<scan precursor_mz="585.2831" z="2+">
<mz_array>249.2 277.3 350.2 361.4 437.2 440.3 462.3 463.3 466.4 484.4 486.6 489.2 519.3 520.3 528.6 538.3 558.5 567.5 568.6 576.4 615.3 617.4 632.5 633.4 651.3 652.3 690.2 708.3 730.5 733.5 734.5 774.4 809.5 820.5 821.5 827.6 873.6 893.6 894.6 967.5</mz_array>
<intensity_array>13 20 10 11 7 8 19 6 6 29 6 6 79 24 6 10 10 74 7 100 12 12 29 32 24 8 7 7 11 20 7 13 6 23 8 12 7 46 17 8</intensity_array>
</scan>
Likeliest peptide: SDFSTIGTWR 99%
Modifications: none
Matched intensity: 61%
Backbone bonds with an ion: 7 of 9
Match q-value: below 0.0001
Neutral mass: 1168.552 Da
Peak annotations: b3 at 350.2 | y2 at 361.4 | b4 at 437.2 | y3 at 462.3 | y3 M+1 at 463.3 | y8^2 at 484.4 | y4 at 519.3 | b5 at 538.3 | p-18^2 at 576.4 | y5-17 at 615.3 | y5 at 632.5 | b6-18 at 633.4 | b6 at 651.3 | b6 M+1 at 652.3 | b7-18 at 690.2 | b7 at 708.3 | y6 at 733.5 | y6 M+1 at 734.5 | b8 at 809.5 | y7 at 820.5 | y7 M+1 at 821.5 | y8 at 967.5

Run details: Species in the dataset: Bathymodiolus thermophilus and Bathymodiolus azoricus. Recorded for this sample: material: gill tissue. Digest: trypsin. Expect fragment mass errors of up to 0.5 m/z.